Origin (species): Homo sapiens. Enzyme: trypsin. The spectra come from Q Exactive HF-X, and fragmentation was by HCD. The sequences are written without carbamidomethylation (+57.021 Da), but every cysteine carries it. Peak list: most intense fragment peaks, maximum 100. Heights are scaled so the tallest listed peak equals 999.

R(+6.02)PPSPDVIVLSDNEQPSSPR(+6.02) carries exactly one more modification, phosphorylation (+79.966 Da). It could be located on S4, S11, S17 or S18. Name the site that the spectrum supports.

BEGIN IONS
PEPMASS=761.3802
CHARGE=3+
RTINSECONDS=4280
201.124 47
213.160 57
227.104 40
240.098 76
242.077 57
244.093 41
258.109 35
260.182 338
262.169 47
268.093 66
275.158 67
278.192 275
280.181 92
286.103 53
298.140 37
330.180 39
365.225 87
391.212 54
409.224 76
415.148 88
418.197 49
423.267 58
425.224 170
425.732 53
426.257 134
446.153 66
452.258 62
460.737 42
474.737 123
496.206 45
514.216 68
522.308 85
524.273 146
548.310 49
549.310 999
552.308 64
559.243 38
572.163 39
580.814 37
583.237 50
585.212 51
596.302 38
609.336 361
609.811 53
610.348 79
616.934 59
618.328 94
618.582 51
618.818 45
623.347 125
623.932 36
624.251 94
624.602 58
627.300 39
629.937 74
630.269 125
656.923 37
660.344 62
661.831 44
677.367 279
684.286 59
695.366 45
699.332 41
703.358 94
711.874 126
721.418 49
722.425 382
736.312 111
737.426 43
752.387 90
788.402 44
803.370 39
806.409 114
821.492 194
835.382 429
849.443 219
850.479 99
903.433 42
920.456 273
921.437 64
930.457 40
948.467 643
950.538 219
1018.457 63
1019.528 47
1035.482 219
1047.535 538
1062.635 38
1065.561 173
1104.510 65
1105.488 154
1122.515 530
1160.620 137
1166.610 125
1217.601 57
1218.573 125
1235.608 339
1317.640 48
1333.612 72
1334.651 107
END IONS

The evidence from b8 at 948.467, b9 at 1047.535 and y10 at 1122.515 fits S4 and not S11. Putting the modification on S4 matches y5 at 549.310, b8 at 948.467 and b9 at 1047.535; putting it on S17 does not. Placement on S4 fits y5 at 549.310, b8 at 948.467 and b9 at 1047.535; placement on S18 does not. The modification sits at S4, so the peptide is R(+6.02)PPS(+79.97)PDVIVLSDNEQPSSPR(+6.02).

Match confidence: 99%
Explained peaks: 201.124 internal LS, 213.160 internal VI, 240.098 internal EQ-H2O, 244.093 internal NE, 258.109 internal EQ, 260.182 b2, 275.158 y5++, 278.192 y2, 330.180 y6-H2O++, 365.225 y3, 418.197 b7++, 426.257 b4-H3PO4, 446.153 internal SDNE, 452.258 y4, 474.737 b8++, 524.273 b9++, 549.310 y5, 580.814 b10++, 660.344 y6-NH3, 677.367 y6, 736.312 b6, 788.402 y7-H2O, 806.409 y7, 835.382 b7, 903.433 y8-NH3, 920.456 y8, 930.457 b8-H2O, 948.467 b8, 1018.457 y9-NH3, 1035.482 y9, 1047.535 b9, 1062.635 b10-H3PO4, 1104.510 y10-H2O, 1105.488 y10-NH3, 1122.515 y10, 1160.620 b10, 1218.573 y11-NH3, 1235.608 y11, 1317.640 y12-NH3